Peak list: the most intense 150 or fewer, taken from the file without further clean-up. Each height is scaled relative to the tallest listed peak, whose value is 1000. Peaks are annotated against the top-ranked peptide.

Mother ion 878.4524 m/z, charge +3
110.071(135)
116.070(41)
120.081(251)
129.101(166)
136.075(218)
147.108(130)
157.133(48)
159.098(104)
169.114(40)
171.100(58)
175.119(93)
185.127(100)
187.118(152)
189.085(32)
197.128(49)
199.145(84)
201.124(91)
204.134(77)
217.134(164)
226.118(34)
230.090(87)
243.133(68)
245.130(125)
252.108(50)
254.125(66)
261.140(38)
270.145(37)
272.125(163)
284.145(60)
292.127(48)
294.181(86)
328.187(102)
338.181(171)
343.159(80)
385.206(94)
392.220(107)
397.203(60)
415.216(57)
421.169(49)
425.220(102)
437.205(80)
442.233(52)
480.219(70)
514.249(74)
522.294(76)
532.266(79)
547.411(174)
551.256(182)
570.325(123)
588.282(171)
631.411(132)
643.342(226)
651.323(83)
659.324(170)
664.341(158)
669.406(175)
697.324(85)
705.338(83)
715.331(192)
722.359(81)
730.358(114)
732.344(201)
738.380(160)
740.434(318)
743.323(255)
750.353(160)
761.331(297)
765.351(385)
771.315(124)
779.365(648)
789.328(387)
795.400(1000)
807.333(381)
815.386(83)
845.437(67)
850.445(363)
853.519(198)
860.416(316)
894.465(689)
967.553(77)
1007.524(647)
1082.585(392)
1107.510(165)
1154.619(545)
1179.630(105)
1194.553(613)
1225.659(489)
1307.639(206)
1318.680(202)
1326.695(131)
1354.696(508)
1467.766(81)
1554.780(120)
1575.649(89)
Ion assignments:
immonium F 120.081
y1-H2O 129.101
immonium Y 136.075
b2-NH3 226.118
y2 294.181
int IDV 328.187
int NID 343.159
int DVVA 385.206
int ISVD 415.216
int DYAA 421.169
y3 425.220
int NIDV 442.233
b5 570.325
y4 588.282
y5 659.324
b6 669.406
y6 730.358
b7 740.434
b8 853.519
b9 967.553
b10 1082.585
y9 1107.510
b11 1179.630
y10 1194.553
y11 1307.639
b12 1326.695
Peptide call: KNIDVVAINDPFISVDYAAYMFK (99%)
Mods: none
Molecular formula: C123H185N27O35S
Monoisotopic mass: 2632.3247 Da
Backbone bonds with an ion: 15 of 22
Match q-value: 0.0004
Measured neutral mass: 2632.335 Da
Probable second peptide in the scan: TSTIEAFLVGSEALYR/2 at m/z 878.96, with y1 175.119, b2 189.085, y2 338.181, b5 532.266, y6 738.380, y7 795.400, y8 894.465, y10 1154.619, y11 1225.659, y12 1354.696

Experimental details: Protein cleavage by trypsin.